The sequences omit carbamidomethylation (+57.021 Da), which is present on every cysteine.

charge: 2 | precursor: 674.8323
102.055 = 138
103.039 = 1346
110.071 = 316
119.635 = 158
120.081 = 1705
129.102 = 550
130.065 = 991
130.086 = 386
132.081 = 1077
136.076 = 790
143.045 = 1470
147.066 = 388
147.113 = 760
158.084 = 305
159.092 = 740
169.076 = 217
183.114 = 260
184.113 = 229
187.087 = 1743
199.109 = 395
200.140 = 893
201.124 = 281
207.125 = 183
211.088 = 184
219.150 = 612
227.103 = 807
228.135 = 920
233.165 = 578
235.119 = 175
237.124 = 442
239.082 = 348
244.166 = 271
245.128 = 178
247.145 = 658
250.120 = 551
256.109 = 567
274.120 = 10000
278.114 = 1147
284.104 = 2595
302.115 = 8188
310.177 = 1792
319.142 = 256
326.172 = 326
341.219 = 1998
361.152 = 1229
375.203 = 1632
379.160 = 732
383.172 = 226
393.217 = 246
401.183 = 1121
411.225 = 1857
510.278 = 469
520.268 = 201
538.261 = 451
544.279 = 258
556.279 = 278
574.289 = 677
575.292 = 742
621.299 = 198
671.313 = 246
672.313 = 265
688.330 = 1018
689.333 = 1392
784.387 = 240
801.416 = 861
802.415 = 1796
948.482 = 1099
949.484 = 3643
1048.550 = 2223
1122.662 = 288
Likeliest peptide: DWVFINYTYK
P(correct): 0.65
Other possibilities: DWVFLNYTYK 0.30
These differ only by I and L, which have the same mass.
Precursor neutral mass: 1347.650 Da
Marked peaks under the best match: 120.081 immonium F; 129.102 y1-H2O; 130.086 y1-NH3; 136.076 immonium Y; 147.113 y1; 159.092 immonium W; 200.140 int. IN-CO; 219.150 int. VF-CO; 228.135 int. IN; 247.145 int. VF; 250.120 int. NY-CO; 274.120 a2; 278.114 int. NY; 284.104 b2-H2O; 302.115 b2; 310.177 y2; 361.152 int. NYT-H2O; 375.203 int. FIN; 379.160 int. NYT; 383.172 b3-H2O; 393.217 y3-H2O; 401.183 b3; 411.225 y3; 556.279 y4-H2O; 574.289 y4; 688.330 y5; 784.387 y6-NH3; 801.416 y6; 948.482 y7

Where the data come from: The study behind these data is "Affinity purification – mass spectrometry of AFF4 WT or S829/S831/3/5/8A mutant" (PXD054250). Source organism: Homo sapiens. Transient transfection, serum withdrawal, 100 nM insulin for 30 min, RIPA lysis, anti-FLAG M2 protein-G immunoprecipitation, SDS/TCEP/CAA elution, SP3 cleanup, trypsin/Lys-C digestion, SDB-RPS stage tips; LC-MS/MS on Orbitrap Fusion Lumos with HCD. Proteins were proteolysed with trypsin. Source instrument: Orbitrap Fusion Lumos. Peaks come from MaxQuant's processed lists, in which most multiply charged fragments are given as 1+.